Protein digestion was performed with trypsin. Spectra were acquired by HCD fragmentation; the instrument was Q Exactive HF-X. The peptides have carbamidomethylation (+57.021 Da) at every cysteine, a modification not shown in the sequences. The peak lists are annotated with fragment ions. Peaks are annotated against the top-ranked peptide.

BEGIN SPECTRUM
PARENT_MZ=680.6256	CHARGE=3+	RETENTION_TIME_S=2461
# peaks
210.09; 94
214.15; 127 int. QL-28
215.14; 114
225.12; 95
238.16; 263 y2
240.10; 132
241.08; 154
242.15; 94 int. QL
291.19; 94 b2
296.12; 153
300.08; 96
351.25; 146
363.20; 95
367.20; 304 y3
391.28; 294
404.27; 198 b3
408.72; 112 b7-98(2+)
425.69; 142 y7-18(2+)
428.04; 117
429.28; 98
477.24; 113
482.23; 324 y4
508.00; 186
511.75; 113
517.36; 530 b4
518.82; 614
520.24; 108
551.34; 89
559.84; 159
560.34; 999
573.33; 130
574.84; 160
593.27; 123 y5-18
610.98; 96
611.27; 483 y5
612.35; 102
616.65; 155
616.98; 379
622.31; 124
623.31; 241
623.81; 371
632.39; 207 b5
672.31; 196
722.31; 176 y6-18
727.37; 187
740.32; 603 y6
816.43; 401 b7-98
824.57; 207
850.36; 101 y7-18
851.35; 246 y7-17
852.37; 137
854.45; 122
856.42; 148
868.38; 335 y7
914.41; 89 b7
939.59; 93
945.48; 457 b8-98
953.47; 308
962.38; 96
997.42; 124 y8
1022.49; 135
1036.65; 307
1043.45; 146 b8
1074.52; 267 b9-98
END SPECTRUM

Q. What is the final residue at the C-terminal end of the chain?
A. Arginine [R].

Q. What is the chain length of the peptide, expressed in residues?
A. Its length is 16 residues.

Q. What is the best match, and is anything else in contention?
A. R(+6.02)QLLDS(+79.97)DEEQEEDEGR(+6.02)
Est. probability: 99%
Other candidates: none in contention

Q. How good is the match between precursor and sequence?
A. With a calculated m/z of 680.6246, the error comes to +1.5 ppm.

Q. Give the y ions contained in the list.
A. y2, y3, y4, y5, y6, y7 and y8.